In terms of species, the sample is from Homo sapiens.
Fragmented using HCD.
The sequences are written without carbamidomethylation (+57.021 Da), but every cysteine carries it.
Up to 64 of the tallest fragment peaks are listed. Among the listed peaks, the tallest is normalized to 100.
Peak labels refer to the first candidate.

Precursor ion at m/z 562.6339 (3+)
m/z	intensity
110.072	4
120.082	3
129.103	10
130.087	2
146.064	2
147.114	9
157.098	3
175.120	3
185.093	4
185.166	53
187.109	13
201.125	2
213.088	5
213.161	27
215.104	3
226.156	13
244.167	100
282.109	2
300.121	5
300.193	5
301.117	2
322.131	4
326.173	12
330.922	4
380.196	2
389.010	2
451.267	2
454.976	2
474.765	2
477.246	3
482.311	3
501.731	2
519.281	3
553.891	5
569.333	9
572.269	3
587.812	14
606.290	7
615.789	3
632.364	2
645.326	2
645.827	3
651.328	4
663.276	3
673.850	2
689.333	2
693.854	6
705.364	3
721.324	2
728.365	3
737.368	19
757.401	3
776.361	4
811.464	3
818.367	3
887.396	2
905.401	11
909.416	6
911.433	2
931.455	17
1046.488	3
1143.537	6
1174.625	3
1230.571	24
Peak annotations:
y1 +K	147.11
y2 +P	244.17
y5 +PID	569.33
y7 +LE	811.46
y8++ +H	474.77
y10 +PE	1174.63
y10++	587.81
y11++ +D	645.33
y12++ +P	693.85
y13++ +S	737.37
b2 +LV	213.16
b3 +S	300.19
y1-H2O	129.10
y1-NH3	130.09
y2-H2O	226.16
y13-H2O++	728.37
a2	185.17
internal SP-CO	157.10
internal SP	185.09
internal VS	187.11
internal PD	213.09
internal SPD-H2O	282.11
internal SPD	300.12
internal PID	326.17
internal EHL	380.20
internal PEHL	477.25
internal PEHLE	606.29
internal PDPEHL	689.33
Imm-H	110.07
y11++ isotope	645.83
Interpretation: LVSPDPEHLEPIDPK, probability 99%
Explained intensity: 71% | Bond coverage: 9 of 14 | Protein: Nocturnin (NOCT, Q9UK39) | Residues: 94-108 | Order taken from the database: L1-V2, P6-E7, L9-E10, P11-D13